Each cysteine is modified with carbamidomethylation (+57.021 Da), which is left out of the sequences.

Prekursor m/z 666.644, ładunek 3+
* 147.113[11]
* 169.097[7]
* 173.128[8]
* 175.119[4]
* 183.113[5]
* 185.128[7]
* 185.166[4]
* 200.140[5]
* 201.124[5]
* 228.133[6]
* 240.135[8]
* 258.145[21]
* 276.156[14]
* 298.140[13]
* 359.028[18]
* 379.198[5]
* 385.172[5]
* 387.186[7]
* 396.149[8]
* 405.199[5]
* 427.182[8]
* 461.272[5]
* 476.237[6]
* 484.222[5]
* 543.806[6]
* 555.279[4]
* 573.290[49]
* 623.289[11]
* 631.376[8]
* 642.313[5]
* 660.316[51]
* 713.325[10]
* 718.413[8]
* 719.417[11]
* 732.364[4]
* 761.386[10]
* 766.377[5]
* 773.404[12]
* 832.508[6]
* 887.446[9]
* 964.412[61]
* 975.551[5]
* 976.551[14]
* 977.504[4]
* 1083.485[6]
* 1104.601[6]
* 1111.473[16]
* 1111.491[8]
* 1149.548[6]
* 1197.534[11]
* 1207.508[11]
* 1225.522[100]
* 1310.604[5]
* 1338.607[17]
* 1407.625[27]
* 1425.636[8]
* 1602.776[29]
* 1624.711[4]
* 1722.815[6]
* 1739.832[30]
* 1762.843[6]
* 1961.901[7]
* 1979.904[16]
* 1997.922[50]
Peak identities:
- y1 +K, 147.11
- y2 +E, 276.16
- y3 +E, 405.20
- y4 +A, 476.24
- y5 +P, 573.29
- y6 +S, 660.32
- y7 +I, 773.40
- y8 +N, 887.45
- y10 +DF, 1149.55
- y13^2 +RPE, 766.38
- y14 +A, 1602.78
- y15 +H, 1739.83
- b3 +[Formyl]-TEH, 396.15
- b5 +AR, 623.29
- b8 +PED, 964.41
- b9 +F, 1111.47
- b10 +N, 1225.52
- b11 +I, 1338.61
- b12 +S, 1425.64
- b12^2, 713.33
- y2-H2O, 258.15
- y3-H2O, 387.19
- y5-H2O, 555.28
- y6-H2O, 642.31
- y15-NH3, 1722.82
- b10-H2O, 1207.51
- b12-H2O, 1407.63
- a9, 1083.49
- a10, 1197.53
- a11, 1310.60
- prec, 1997.92
- int PA, 169.10
- int IS-CO, 173.13
- int IS-H2O, 183.11
- int NI-CO, 200.14
- int IS, 201.12
- int NI, 228.13
- int PAE, 298.14
- int SPAE, 385.17
- int PAEE, 427.18
Rank 1: [Formyl]-TEHARPEDFNISPAEEK 0.85; else something else 0.15
Chemical formula: C85H128N24O32 | Calculated monoisotopic mass: 1996.9126 Da | Backbone bonds with an ion: 14 of 16 | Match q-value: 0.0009

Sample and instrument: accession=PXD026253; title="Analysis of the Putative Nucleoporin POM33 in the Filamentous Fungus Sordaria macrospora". Taxonomy: Sordaria macrospora. The sample: material: mycelium; medium: biomalt maize medium (BMM), liquid; time: 3 days growth; extract: anti-TagRFP-T pulldown, in-gel tryptic digest. The protease here was trypsin. Recorded on Q Exactive HF. Charge deconvolution was applied to those fragments whose charge was readable.